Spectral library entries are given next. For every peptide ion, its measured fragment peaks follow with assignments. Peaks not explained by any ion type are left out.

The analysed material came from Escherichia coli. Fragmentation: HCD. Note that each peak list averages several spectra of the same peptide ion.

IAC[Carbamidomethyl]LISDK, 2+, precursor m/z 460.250
84.081 [29%] (imm K-NH3)
86.097 [100%] (imm L/I)
88.039 [4%] (imm D)
129.102 [29%] (y1-H2O)
130.086 [19%] (y1-NH3)
133.043 [8%] (imm C(cam))
147.113 [23%] (y1)
157.133 [14%] (a2)
185.128 [5%] (b2)
262.142 [3%] (y2)
345.158 [5%] (b3)
349.171 [10%] (y3)
462.255 [4%] (y4)
Conf.: 0.99

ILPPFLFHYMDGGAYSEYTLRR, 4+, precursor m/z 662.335
187.145 [17%] (TL-CO internal)
195.114 [7%] (PP internal)
197.130 [13%] (TL-H2O internal)
199.181 [96%] (a2)
215.140 [24%] (TL internal)
217.135 [37%] (PF-CO internal)
227.176 [36%] (b2)
245.130 [47%] (PF internal)
285.135 [12%] (FH internal)
342.181 [22%] (PPF internal)
354.712 [16%] (y5++)
358.214 [25%] (PFL internal)
581.532 [13%] (y19++++)
581.782 [16%] (y19++++ iso1)
602.336 [29%] (PPFLF internal)
605.795 [31%] (y20++++)
606.045 [40%] (y20++++ iso1)
606.948 [19%] (y15+++)
636.822 [100%] (y11++)
642.341 [14%] (PFLFH internal)
694.336 [69%] (y12++)
739.395 [44%] (PPFLFH internal)
742.689 [22%] (y18+++)
759.856 [72%] (y13++)
775.039 [63%] (y19+++)
807.395 [80%] (y20+++)
841.387 [74%] (y14++)
907.467 [13%] (y7-NH3)
909.917 [52%] (y15++)
983.451 [42%] (y16++)
1039.995 [21%] (y17++)
1113.530 [16%] (y18++)
1162.061 [19%] (y19++)
1272.637 [12%] (y11)
Conf.: 0.99